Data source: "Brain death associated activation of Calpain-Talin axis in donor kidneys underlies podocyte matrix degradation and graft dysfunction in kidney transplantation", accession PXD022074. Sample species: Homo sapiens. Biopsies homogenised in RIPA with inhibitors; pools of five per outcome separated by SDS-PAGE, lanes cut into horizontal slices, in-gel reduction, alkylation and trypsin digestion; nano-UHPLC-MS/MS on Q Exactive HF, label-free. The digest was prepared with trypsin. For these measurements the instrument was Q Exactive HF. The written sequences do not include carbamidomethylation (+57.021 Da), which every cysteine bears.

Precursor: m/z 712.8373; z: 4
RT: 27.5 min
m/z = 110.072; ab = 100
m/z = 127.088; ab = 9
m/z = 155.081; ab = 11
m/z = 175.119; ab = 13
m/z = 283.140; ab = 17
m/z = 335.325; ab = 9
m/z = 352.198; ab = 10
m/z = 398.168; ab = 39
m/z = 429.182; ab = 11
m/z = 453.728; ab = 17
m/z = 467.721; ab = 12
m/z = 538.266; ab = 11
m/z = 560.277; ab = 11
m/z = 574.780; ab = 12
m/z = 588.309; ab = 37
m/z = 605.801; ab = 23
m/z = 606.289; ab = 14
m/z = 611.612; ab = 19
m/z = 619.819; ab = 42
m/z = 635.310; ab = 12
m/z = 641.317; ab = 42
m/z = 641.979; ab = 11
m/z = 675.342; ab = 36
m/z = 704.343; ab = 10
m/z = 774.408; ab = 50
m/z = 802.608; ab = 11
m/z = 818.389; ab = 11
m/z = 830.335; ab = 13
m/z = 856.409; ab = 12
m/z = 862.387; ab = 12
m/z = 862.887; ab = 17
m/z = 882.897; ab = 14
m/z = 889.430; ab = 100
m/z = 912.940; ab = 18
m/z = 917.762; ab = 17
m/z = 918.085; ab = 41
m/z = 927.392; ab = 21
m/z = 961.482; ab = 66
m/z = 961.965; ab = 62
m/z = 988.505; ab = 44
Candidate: PGQDTYQHPPKDSSGQHVDVSPTSQR, 99%
PTMs: none
Error: +1.0 ppm
Share of listed intensity explained: 56%
Peptide ends: one end was not made by the enzyme
Marked peaks: {"immonium H": 110.07, "a2": 127.09, "b2": 155.08, "y1": 175.12, "b3": 283.14, "b4": 398.17, "y5": 588.31, "y18 3+": 641.32, "y6": 675.34, "y7": 774.41, "b16 2+": 862.39, "b16 2+ iso1": 862.89, "y8": 889.43, "y17 2+": 912.94, "y25 3+": 917.76, "b8": 927.39, "y9": 988.51}